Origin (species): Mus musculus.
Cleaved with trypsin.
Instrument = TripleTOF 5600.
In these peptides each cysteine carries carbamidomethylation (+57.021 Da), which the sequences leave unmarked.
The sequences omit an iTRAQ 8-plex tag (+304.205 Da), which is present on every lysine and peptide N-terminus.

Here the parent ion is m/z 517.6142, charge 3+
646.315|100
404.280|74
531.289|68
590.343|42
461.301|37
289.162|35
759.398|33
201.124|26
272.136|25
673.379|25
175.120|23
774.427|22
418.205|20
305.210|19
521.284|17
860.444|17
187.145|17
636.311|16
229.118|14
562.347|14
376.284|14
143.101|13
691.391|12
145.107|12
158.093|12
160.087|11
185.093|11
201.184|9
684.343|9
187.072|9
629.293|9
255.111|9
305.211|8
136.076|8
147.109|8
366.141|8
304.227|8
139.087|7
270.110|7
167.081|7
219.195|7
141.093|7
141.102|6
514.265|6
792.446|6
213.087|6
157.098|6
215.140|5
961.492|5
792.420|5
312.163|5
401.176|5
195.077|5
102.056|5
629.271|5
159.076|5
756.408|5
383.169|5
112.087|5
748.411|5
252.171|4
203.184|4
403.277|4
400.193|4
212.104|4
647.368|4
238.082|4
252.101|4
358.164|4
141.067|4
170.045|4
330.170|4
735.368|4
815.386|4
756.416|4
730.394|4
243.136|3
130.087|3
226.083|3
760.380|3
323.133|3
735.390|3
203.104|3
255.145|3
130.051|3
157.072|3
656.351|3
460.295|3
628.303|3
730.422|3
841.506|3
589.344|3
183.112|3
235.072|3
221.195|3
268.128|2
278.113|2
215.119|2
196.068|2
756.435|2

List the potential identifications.
VGETTIDLENR
Confidence in the match: confident, 99%
Other contenders: nothing close

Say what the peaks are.
m/z 102.056: imm. E
m/z 112.087: imm. R-NH3
m/z 158.093: y1-NH3
m/z 159.076: internal GE-CO
m/z 175.120: y1
m/z 185.093: internal TT-H2O
m/z 187.072: internal GE
m/z 187.145: internal TI-CO
m/z 201.124: internal ID-CO
m/z 203.104: internal TT
m/z 215.140: internal TI
m/z 229.118: internal ID
m/z 243.136: internal LE
m/z 272.136: y2-NH3
m/z 289.162: y2
m/z 305.211: cleaved tag
m/z 376.284: a1
m/z 400.193: y3-H2O
m/z 401.176: y3-NH3
m/z 404.280: b1
m/z 418.205: y3
m/z 461.301: b2
m/z 514.265: y4-NH3
m/z 531.289: y4
m/z 562.347: a3
m/z 590.343: b3
m/z 628.303: y5-H2O
m/z 629.293: y5-NH3
m/z 646.315: y5
m/z 673.379: b4-H2O
m/z 691.391: b4
m/z 759.398: y6
m/z 774.427: b5-H2O
m/z 792.446: b5
m/z 860.444: y7
m/z 961.492: y8

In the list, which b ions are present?
b1, b2, b3, b4 and b5.

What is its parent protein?
Myoferlin (Myof, Q69ZN7), residues 1621 to 1631.